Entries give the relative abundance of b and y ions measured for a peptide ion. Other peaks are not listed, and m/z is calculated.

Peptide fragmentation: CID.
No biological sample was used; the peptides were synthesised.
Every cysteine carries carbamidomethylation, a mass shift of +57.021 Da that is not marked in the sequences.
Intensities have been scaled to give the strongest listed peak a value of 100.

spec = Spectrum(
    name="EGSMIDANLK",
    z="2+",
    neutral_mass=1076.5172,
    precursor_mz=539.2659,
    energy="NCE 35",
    mz=np.array([891.460, 804.428, 673.388, 633.255, 560.304, 518.228, 446.234, 445.277, 405.144, 402.718, 374.240, 274.103, 260.197]),
    height=np.array([2, 4, 34, 1, 100, 4, 5, 12, 2, 3, 6, 2, 3]),
    label=["y8", "y7", "y6", "b6", "y5", "b5", "y8(2+)", "y4", "b4", "y7(2+)", "y3", "b3", "y2"]
)

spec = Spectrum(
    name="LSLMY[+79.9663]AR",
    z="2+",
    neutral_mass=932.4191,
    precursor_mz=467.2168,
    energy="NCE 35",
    mz=np.array([820.342, 759.315, 733.310, 688.278, 620.226, 489.186, 445.248, 410.675, 367.159, 314.207, 310.617, 246.156, 201.123, 175.119]),
    height=np.array([19, 2, 73, 5, 67, 43, 15, 11, 100, 9, 1, 8, 24, 4]),
    label=["y6", "b6", "y5", "b5", "y4", "y3", "b4", "y6(2+)", "y5(2+)", "b3", "y4(2+)", "y2", "b2", "y1"]
)

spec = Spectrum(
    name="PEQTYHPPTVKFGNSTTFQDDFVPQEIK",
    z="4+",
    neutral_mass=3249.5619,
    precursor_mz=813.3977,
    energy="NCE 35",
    mz=np.array([1365.668, 1319.116, 1278.648, 1269.582, 1218.600, 1199.600, 1196.048, 1150.553, 1138.535, 1090.542, 1081.021, 1051.844, 1051.484, 1035.493, 1016.992, 1008.829, 997.798, 975.515, 966.143, 954.784, 950.437, 943.458, 932.461, 913.434, 912.098, 892.934, 884.923, 879.747, 878.106, 860.488, 853.384, 846.724, 842.410, 832.420, 827.902, 798.894, 797.701, 784.386, 767.718, 759.359, 756.331, 741.872, 734.036, 733.862, 721.016, 713.419, 701.013, 683.338, 678.330, 639.828, 629.307, 619.272, 614.351, 609.804, 595.625, 575.780, 532.932, 526.246, 517.298, 389.239, 378.669, 357.213, 355.161, 307.679, 260.197]),
    height=np.array([1, 27, 1, 30, 6, 1, 17, 2, 6, 24, 13, 3, 4, 10, 20, 12, 11, 14, 6, 3, 3, 7, 4, 1, 3, 6, 2, 31, 4, 15, 2, 41, 4, 4, 1, 13, 44, 4, 3, 31, 14, 3, 3, 4, 29, 23, 1, 8, 5, 1, 3, 2, 100, 6, 2, 8, 1, 2, 2, 1, 2, 2, 4, 6, 2]),
    label=["y11", "b23(2+)", "b11", "b22(2+)", "y10", "y21(2+)", "b21(2+)", "b10", "b20(2+)", "y9", "b19(2+)", "y27(3+)", "b9", "b27(3+)", "b18(2+)", "y26(3+)", "b26(3+)", "y8", "y25(3+)", "b25(3+)", "b8", "b17(2+)", "y24(3+)", "y16(2+)", "b24(3+)", "b16(2+)", "y15(2+)", "b23(3+)", "y23(3+)", "y7", "b7", "b22(3+)", "b15(2+)", "y22(3+)", "y14(2+)", "b14(2+)", "b21(3+)", "y13(2+)", "y20(3+)", "b20(3+)", "b6", "b13(2+)", "y19(3+)", "y12(2+)", "b19(3+)", "y6", "y18(3+)", "y11(2+)", "b18(3+)", "b11(2+)", "b17(3+)", "b5", "y5", "y10(2+)", "b16(3+)", "b10(2+)", "b14(3+)", "b9(2+)", "y4", "y3", "b6(2+)", "y6(2+)", "b3", "y5(2+)", "y2"]
)

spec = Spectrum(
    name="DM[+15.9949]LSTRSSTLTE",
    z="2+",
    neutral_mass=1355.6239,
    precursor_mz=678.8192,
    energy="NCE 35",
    mz=np.array([1209.578, 1108.530, 1094.569, 995.446, 981.485, 894.399, 807.367, 793.405, 720.334, 637.304, 621.306, 605.293, 564.233, 554.769, 550.272, 547.788, 498.227, 491.246, 463.186, 376.154, 362.192, 263.070, 249.108]),
    height=np.array([7, 79, 12, 24, 16, 23, 8, 5, 10, 8, 15, 100, 17, 10, 5, 4, 4, 1, 9, 7, 6, 7, 31]),
    label=["b11", "b10", "y10", "b9", "y9", "b8", "b7", "y7", "b6", "y6", "y11(2+)", "b11(2+)", "b5", "b10(2+)", "y5", "y10(2+)", "b9(2+)", "y9(2+)", "b4", "b3", "y3", "b2", "y2"]
)